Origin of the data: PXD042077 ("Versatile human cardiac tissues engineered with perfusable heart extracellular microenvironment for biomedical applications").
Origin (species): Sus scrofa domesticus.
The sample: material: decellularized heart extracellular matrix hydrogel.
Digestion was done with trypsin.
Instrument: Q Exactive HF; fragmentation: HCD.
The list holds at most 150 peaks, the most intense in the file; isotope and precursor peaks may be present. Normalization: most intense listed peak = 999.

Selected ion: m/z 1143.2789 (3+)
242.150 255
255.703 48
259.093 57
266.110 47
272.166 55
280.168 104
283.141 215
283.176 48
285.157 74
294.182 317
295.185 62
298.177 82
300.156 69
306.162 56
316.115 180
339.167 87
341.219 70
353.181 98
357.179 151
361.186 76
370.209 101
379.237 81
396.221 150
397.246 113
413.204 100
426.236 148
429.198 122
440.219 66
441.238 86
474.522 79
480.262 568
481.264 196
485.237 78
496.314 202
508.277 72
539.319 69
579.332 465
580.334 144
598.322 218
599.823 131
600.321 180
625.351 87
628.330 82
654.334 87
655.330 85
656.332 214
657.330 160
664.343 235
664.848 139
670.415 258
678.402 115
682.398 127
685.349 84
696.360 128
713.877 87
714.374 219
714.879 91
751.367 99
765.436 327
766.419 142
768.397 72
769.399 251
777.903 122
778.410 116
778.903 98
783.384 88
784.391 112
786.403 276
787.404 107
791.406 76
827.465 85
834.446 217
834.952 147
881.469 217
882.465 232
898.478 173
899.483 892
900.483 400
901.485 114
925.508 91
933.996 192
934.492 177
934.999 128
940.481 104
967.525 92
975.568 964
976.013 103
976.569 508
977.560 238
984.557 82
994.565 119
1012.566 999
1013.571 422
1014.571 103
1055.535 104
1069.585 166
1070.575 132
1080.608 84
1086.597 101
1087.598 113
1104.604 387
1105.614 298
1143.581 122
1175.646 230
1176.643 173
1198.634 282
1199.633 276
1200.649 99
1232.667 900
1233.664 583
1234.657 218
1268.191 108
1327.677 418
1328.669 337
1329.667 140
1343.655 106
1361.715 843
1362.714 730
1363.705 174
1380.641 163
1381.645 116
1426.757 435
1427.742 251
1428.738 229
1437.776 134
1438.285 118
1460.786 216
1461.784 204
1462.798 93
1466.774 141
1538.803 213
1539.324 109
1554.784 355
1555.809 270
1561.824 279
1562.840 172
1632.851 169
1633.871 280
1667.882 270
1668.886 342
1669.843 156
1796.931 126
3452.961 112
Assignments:
1012.566: b9
975.568: y8
1232.667: y11
899.483: b8
1361.715: y12
1362.714: y12 13C
1233.664: y11 13C
480.262: y3
976.569: y8 13C
579.332: y4
1426.757: b13
1013.571: b9 13C
1327.677: b12
900.483: b8 13C
1104.604: y9
1554.784: b14
1668.886: b15 13C
765.436: y6
294.182: y2
1105.614: y9 13C
1198.634: b11
1561.824: y14
1199.633: b11 13C
786.403: b7
1667.882: b15
242.150: internal-QL
769.399: b14-NH3++
664.343: b12++
882.465: b8-NH3
1175.646: y10
598.322: b5
1234.657: y11 13C2
834.446: b15++
881.469: b8-H2O
1460.786: y13
1461.784: y13 13C
496.314: internal-PISVV
481.264: y3 13C
933.996: b17++
316.115: internal-GEE
600.321: b11++ 13C
934.492: b17++ 13C
1176.643: y10 13C
898.478: b16++
1562.840: y14 13C
1632.851: y15
1069.585: b10
357.179: internal-EVQ
834.952: b15++ 13C
580.334: y4 13C
664.848: b12++ 13C
599.823: b11++
934.999: b17++ 13C2
682.398: internal-PISVVW
429.198: internal-IGEE
777.903: b14++
994.565: b9-H2O
778.410: b14++ 13C
678.402: y5
901.485: b8 13C2
397.246: internal-PISV
1087.598: y9-NH3
787.404: b7 13C
280.168: internal-PIS-H2O
976.013: b18-NH3++
1014.571: b9 13C2
1086.597: y9-H2O
370.209: b3
413.204: internal-PSDI
353.181: b3-NH3
1462.798: y13 13C2
339.167: internal-EVQ-H2O
713.877: b13++
441.238: b8-H2O++
685.349: b6
298.177: internal-PIS
485.237: b4
768.397: b7-H2O
341.219: internal-VQL
300.156: internal-IGE
295.185: y2 13C
259.093: internal-EE
283.176: b2
Peptide call: [Carbamidomethyl]-KPSDISTIIGEEVQLQATVEGAEPISVVWFK
Match confidence: tentative, 40%
Other possibilities: K[Carbamidomethyl]PSDISTIIGEEVQLQATVEGAEPISVVWFK - speculative, 15%; none of these - tentative, 45%